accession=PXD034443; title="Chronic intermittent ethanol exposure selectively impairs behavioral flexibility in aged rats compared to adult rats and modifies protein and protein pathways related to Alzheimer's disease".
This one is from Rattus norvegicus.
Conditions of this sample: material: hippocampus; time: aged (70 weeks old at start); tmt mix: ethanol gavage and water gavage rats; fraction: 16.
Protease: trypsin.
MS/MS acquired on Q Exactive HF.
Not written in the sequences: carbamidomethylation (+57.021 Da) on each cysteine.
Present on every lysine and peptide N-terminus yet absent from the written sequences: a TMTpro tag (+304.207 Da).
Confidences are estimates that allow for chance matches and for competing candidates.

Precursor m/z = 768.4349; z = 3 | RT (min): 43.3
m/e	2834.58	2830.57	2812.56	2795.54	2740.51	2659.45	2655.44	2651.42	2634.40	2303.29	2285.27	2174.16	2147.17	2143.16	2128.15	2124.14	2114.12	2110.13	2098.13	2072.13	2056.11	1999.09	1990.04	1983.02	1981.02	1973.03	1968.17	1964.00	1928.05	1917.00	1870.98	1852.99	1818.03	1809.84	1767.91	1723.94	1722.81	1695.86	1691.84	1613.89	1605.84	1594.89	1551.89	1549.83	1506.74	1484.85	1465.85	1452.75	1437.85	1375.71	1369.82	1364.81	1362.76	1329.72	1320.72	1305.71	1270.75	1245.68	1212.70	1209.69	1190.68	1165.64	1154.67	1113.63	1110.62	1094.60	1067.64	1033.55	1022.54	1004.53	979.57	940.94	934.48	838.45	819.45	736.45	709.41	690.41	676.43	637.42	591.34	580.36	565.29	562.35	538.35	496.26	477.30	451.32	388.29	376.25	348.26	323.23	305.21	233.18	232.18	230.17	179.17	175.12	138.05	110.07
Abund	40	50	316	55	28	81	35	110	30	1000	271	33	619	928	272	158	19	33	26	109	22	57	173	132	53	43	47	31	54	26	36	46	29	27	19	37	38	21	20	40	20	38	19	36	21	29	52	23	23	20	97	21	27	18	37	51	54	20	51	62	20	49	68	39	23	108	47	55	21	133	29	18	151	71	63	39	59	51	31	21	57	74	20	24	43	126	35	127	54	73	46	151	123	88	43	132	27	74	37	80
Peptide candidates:
1. ATNVEDVKEEEK, probability 0.99
Modified residues: only the fixed ones; Mass error: -0.4 ppm; Backbone bonds with an ion: 11 of 11; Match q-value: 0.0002; Neutral mass: 2302.283 Da; Stretches of unproven order: none
Fragment matches:
451.32,y1
580.36,y2
709.41,y3
838.45,y4
1270.75,y5
1369.82,y6
1484.85,y7
1613.89,y8
1928.05,y11
376.25,b1
477.30,b2
591.34,b3
690.41,b4
819.45,b5
934.48,b6
1033.55,b7
1465.85,b8
1594.89,b9
1723.94,b10
1852.99,b11
562.35,y2-H2O
348.26,a1
1437.85,a8
2303.29,precursor
305.21,whole tag